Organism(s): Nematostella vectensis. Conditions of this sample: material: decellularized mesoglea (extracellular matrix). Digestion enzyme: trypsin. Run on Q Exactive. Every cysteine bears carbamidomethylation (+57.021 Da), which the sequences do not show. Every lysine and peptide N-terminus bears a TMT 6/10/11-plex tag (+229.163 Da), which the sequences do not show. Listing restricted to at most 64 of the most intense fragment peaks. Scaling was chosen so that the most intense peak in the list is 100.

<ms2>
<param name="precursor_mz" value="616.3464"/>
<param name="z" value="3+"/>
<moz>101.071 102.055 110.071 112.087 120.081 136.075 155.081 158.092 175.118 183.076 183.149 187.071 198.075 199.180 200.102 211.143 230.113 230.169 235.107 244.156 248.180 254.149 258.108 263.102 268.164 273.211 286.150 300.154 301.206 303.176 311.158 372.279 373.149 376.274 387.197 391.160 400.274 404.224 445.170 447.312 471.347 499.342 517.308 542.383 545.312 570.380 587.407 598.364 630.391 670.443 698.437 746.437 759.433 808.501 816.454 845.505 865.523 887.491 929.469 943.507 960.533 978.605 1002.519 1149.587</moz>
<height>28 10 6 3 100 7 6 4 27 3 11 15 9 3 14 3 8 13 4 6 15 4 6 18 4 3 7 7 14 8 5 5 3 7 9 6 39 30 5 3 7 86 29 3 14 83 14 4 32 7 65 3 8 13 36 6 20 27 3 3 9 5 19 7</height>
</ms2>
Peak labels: y1 +R at 175.118, y2 +Q at 303.176, y3 +T at 404.224, y4 +I at 517.308, y5 +L at 630.391, y6 +E at 759.433, y7 +G at 816.454, y8 +A at 887.491, y9 +D at 1002.519, y10 +F at 1149.587, b1 +A at 301.206, b2 +V at 400.274, b3 +V at 499.342, b4 +A at 570.380, b5 +Q at 698.437, b6 +F at 845.505, b7 +D at 960.533, y1-NH3 at 158.092, y2-NH3 at 286.150, y3-NH3 at 387.197, b7-NH3 at 943.507, a1 at 273.211, a2 at 372.279, a3 at 471.347, a4 at 542.383, a5 at 670.443, DA internal at 187.071, AQ internal at 200.102, TQ internal at 230.113, FD-CO internal at 235.107, AGE internal at 258.108, FD internal at 263.102, GEL internal at 300.154, QFD internal at 391.160, immonium Q at 101.071, immonium E at 102.055, immonium R-NH3 at 112.087, immonium F at 120.081, tag ion at 230.169
Candidate: AVVAQFDAGELITQR (99%)
PTMs: only the fixed ones | Molecular formula: C79[13C]4H136N21[15N]O25 | Monoisotopic mass: 1846.0152 Da | Precursor error: +1.2 ppm | Backbone bonds with an ion: 14 of 14 | Order not fixed by the main ion series: none